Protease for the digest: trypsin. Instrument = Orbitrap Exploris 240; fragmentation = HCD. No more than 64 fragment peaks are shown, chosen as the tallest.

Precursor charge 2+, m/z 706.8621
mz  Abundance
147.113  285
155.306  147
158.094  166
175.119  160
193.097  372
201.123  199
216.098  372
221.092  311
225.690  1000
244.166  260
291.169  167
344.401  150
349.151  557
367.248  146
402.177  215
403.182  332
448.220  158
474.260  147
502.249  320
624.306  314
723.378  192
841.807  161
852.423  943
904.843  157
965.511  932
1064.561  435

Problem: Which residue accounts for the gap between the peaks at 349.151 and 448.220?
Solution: A difference of 99.069 is observed; it matches valine (V), residue mass 99.068.

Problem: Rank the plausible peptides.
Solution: {"GYQVIEVTAYNR": "confident, 99%"}

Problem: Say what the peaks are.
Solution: 175.119 y1; 624.306 y5; 723.378 y6; 852.423 y7; 965.511 y8; 1064.561 y9; 221.092 b2; 349.151 b3; 448.220 b4; 158.094 y1-NH3; 193.097 a2; 201.123 int. VT

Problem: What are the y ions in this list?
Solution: y1, y5, y6, y7, y8 and y9.

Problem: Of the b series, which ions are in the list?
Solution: b2, b3 and b4.

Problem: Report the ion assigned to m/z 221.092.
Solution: Ion b2 is the peak at m/z 221.092: the first 2 residues (GY), charge 1+.